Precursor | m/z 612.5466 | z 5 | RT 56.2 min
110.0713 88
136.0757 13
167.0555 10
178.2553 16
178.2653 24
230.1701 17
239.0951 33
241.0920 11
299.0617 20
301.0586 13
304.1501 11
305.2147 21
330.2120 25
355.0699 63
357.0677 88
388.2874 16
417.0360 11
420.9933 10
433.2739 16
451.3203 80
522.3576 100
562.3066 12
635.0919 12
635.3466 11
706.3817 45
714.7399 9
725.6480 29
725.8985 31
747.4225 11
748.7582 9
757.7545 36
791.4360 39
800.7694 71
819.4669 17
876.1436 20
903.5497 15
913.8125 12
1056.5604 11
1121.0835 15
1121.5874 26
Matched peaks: 451.3203 -> y_1, 522.3576 -> y_2, 330.2120 -> y_3^2, 747.4225 -> y_13^3, 876.1436 -> y_17^3, 433.2739 -> b_1, 714.7399 -> b_13^3, 757.7545 -> b_14^3, 800.7694 -> b_15^3, 110.0713 -> H immonium, 136.0757 -> Y immonium, 305.2147 -> intact tag
Best match: (+304.21)-QSEGLTK(+304.21)EYDRLLEEHAK(+304.21)
Assignment confidence: probable
PTMs: a TMTpro tag on the N-terminus, a TMTpro tag on K7 and a TMTpro tag on K18
Precursor mass error: +1.6 ppm
Intensity explained: 44%
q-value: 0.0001
From protein: B-cell receptor-associated protein 31 (Bcap31, Q61335)
Protein positions: 214-231
Organism: Mus musculus
Precursor neutral mass: 3057.697 Da
Order taken from the database: S2-L5, T6-L13

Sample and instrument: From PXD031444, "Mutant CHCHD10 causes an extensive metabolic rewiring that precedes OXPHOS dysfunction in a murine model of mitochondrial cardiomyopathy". Sample source (organism): Mus musculus. Conditions of this sample: material: heart. Proteins were digested with trypsin. The instrument in this experiment was Orbitrap Fusion Lumos; ions were fragmented by HCD.